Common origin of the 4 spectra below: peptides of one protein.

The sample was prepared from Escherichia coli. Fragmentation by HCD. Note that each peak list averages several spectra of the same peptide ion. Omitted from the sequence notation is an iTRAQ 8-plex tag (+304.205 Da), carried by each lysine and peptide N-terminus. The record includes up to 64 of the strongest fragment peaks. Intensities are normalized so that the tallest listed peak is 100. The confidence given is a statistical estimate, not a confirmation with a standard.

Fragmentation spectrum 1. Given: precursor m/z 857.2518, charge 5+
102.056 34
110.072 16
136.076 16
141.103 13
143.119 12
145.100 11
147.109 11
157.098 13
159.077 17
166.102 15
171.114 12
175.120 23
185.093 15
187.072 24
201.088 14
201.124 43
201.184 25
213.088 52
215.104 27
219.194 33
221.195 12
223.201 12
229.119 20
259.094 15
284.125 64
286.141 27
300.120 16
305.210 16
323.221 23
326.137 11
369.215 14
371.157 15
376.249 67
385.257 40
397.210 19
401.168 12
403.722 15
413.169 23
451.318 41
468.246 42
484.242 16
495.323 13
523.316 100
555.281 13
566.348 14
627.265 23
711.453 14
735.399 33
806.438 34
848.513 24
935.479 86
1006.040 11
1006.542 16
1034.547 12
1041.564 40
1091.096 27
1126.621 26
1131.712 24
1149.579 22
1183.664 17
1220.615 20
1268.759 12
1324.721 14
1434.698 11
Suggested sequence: AFPDAEVDAVDISPDALAVAEQNIEEHGLIHNVIPIR (confidence 99%)
Peaks accounted for: 102.056: imm E; 110.072: imm H; 143.119: int(AV-CO); 157.098: int(SP-CO); 159.077: int(DA-CO); 171.114: int(AV); 175.120: y1; 185.093: int(SP); 187.072: int(DA); 201.088: int(AE); 201.124: int(IS); 213.088: int(PD); 215.104: int(VD); 229.119: int(EV); 259.094: int(EE); 284.125: int(PDA); 286.141: int(VDA); 300.120: int(SPD); 305.210: cleaved tag; 371.157: int(SPDA); 376.249: b1; 385.257: y3; 397.210: int(PDAL); 401.168: int(DAVD); 413.169: int(PDAE); 468.246: int(PDALA); 495.323: a2; 523.316: b2; 566.348: y10²⁺; 627.265: int(PDAEVD); 711.453: y6; 735.399: b4; 806.438: b5; 848.513: y7; 935.479: b6; 1006.040: y17²⁺; 1006.542: a7; 1034.547: b7; 1041.564: y18²⁺; 1091.096: y19²⁺; 1126.621: y20²⁺; 1131.712: y10; 1149.579: b8; 1220.615: b9; 1268.759: y11; 1324.721: y24²⁺; 1434.698: b11

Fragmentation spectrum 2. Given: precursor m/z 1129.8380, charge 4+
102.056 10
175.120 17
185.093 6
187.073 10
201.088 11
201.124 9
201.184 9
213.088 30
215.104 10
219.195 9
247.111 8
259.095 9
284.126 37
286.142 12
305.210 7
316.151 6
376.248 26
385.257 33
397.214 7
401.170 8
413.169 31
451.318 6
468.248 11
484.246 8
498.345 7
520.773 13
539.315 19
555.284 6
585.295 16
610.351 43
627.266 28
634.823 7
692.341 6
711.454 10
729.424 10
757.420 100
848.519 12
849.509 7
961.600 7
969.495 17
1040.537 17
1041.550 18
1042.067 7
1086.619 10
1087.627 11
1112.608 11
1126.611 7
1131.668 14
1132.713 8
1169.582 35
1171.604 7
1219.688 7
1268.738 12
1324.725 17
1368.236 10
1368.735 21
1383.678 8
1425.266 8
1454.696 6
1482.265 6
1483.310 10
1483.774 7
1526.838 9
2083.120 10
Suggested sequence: AYAFPDAEVDAVDISPDALAVAEQNIEEHGLIHNVIPIR (confidence 99%)
Peaks accounted for: 102.056: imm E; 175.120: y1; 185.093: int(SP); 187.073: int(DA); 201.088: int(AE); 201.124: int(IS); 213.088: int(PD); 215.104: int(VD); 259.095: int(EE); 284.126: int(PDA); 286.142: int(VDA); 305.210: cleaved tag; 316.151: int(DIS); 376.248: b1; 385.257: y3; 397.214: int(PDAL); 401.170: int(DAVD); 413.169: int(PDAE); 468.248: int(PDALA); 498.345: y4; 539.315: b2; 610.351: b3; 627.266: int(PDAEVD); 711.454: y6; 729.424: a4; 757.420: b4; 848.519: y7; 849.509: y7 M+1; 961.600: y8; 969.495: b6; 1040.537: b7; 1041.550: y18²⁺; 1042.067: y18²⁺ M+1; 1126.611: y20²⁺; 1169.582: b8; 1268.738: y11; 1324.725: y24²⁺; 1368.236: y25²⁺; 1368.735: y25²⁺ M+1; 1383.678: b10; 1454.696: b11; 1482.265: y27²⁺; 1526.838: y13

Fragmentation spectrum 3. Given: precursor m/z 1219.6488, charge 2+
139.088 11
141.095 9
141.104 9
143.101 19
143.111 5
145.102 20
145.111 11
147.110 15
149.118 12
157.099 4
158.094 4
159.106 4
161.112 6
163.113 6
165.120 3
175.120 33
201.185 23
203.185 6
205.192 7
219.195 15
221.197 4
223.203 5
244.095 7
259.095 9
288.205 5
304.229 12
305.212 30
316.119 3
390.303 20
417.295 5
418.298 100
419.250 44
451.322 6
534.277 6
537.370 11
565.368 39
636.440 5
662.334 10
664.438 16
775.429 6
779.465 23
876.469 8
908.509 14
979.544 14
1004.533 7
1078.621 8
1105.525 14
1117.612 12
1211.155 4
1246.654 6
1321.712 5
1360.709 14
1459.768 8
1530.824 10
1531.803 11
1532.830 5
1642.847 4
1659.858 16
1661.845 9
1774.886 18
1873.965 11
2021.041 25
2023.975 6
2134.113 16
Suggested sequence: IFVDEAVNELQTIQDMLR (confidence 99%)
Peaks accounted for: 158.094: y1-NH3; 175.120: y1; 244.095: int(NE); 288.205: y2; 305.212: cleaved tag; 316.119: int(DEA); 390.303: a1; 418.298: b1; 419.250: y3; 534.277: y4; 537.370: a2; 565.368: b2; 636.440: a3; 662.334: y5; 664.438: b3; 775.429: y6; 779.465: b4; 876.469: y7; 908.509: b5; 979.544: b6; 1004.533: y8; 1078.621: b7; 1117.612: y9; 1211.155: precursor-NH3²⁺; 1246.654: y10; 1321.712: b9; 1360.709: y11; 1459.768: y12; 1530.824: y13; 1531.803: y13 M+1; 1532.830: y13 M+2; 1642.847: y14-NH3; 1659.858: y14; 1774.886: y15; 1873.965: y16; 2021.041: y17; 2134.113: b16-NH3

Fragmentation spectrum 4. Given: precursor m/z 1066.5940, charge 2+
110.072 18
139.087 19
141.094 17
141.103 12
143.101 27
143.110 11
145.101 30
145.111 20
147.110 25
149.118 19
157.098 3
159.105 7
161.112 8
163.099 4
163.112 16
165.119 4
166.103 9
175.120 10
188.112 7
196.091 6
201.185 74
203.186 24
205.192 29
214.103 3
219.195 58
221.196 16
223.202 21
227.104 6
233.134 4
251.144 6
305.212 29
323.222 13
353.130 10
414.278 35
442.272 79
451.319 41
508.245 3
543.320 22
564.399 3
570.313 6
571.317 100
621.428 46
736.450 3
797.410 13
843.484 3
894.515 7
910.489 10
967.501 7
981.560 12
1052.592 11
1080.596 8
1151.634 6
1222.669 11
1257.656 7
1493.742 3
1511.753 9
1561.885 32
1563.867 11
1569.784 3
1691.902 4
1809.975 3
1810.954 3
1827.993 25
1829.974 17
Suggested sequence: HEPELGLASGTDGLK (confidence 99%)
Peaks accounted for: 110.072: imm H; 227.104: int(EP); 305.212: cleaved tag; 414.278: a1; 442.272: b1; 451.319: y1; 543.320: a2; 564.399: y2; 571.317: b2; 621.428: y3; 736.450: y4; 797.410: b4; 894.515: y6; 910.489: b5; 967.501: b6; 981.560: y7; 1052.592: y8; 1080.596: b7; 1151.634: b8; 1222.669: y10; 1493.742: b12-H2O; 1511.753: b12; 1561.885: y13

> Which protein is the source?
Ribosomal protein uL3 glutamine methyltransferase (prmB, P39199).

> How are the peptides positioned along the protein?
IFVDEAVNELQTIQDMLR (4-21), AYAFPDAEVDAVDISPDALAVAEQNIEEHGLIHNVIPIR (151-189), AFPDAEVDAVDISPDALAVAEQNIEEHGLIHNVIPIR (153-189), HEPELGLASGTDGLK (225-239).

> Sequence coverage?
The peptides cover 72 of the 310 residues, i.e. 23%.